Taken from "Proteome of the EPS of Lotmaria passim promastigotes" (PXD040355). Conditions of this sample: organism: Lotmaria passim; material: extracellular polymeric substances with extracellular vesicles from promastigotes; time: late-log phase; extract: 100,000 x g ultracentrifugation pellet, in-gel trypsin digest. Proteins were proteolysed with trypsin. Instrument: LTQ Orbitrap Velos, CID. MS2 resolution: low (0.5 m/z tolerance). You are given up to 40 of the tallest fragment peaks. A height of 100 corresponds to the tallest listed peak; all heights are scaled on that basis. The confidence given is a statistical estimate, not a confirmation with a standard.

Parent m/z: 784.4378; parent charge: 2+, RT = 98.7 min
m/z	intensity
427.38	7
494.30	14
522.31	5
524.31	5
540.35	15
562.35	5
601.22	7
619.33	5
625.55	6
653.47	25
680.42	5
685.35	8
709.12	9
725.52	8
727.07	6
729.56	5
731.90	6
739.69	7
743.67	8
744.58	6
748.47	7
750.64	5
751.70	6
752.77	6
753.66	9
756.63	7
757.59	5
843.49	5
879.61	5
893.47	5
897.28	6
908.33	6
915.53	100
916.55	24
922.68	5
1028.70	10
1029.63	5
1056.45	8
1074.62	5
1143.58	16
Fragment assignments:
915.53: y9
1028.70: y10 +I
1143.58: y11 +D
685.35: y13²⁺ +LL
540.35: b5
653.47: b6 +I
750.64: b7 +P
879.61: b8 +E
522.31: b5-H2O
625.55: a6
916.55: y9 M+1
1029.63: y10 M+1
Plausible peptides:
#1 VVLLDIPEGTAVGER	fairly confident
PTMs: none
Molecular formula: C69H118N18O23
Cleavages seen: 6 of 14
Neutral mass: 1566.861 Da